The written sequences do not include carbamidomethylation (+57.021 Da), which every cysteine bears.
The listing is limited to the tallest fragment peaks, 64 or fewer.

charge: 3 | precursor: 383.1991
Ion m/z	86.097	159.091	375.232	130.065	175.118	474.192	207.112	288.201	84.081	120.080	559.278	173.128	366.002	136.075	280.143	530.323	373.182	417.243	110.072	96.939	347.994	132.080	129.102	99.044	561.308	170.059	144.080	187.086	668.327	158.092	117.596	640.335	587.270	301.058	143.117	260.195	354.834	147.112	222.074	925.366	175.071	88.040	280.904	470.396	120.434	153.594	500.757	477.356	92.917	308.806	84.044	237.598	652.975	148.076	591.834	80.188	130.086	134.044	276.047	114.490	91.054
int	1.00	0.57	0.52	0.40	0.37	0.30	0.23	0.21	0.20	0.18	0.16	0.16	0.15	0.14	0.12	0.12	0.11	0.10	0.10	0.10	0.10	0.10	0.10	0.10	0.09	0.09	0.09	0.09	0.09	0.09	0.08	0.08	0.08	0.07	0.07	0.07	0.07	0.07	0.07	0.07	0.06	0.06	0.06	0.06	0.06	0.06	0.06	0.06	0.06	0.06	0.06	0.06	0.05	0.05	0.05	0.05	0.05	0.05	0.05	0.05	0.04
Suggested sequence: SDRDLWSIR
Chance of being right: 99%
Mods: none
Formula: C49H78N16O16
Intensity explained: 44%
Cleavages seen: 5 of 8
Protein's organism: Nitrospira moscoviensis
Neutral mass: 1146.575 Da
Fragment ions: y1 at 175.118; y2 at 288.201; y3 at 375.232; y4 at 561.308; b4 at 474.192; b4^2 at 237.598; b5 at 587.270; y1-NH3 at 158.092; a2 at 175.071; a5 at 559.278; imm L/I at 86.097; imm D at 88.040; imm W at 159.091

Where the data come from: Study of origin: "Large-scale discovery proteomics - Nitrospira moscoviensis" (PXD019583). The biological source of the sample is Nitrospira moscoviensis. Recorded for this sample: run type: fraction series; strain: M-1; genome: NZ_CP011801.1; material: cells; medium: NOB mineral salts medium with nitrite; setting: membrane bioreactor, steady state; extract: soluble protein fraction, high pH reversed-phase fractionated; fraction: high pH fraction 4. Proteins were subjected to digestion with trypsin. The measurements were made on Q Exactive.